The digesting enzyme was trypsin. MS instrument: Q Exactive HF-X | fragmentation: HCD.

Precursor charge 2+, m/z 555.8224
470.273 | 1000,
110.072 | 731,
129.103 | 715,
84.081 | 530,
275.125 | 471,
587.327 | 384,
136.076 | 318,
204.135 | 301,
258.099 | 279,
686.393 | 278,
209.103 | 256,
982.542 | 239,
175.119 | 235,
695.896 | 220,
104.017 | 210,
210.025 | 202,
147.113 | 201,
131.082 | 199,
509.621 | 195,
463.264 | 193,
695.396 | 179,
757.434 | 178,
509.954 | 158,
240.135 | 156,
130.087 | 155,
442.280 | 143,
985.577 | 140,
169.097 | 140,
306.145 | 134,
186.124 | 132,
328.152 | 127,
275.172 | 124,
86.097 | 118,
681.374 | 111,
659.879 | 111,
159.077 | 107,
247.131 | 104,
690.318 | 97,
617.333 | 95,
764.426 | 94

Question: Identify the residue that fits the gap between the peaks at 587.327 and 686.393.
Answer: The interval measures 99.066 and matches valine (V), residue mass 99.068.

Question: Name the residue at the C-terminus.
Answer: R (arginine).

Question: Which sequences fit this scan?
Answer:
1) KGPAAVGAAAAAR: near certain

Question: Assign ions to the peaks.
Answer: 84.081 (K-NH3 immonium), 587.327 (y7), 686.393 (y8), 982.542 (y12), 175.119 (y1), 463.264 (y11^2), 757.434 (y9), 169.097 (b2-NH3), 186.124 (b2)

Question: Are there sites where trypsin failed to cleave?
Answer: 1 altogether: after K1.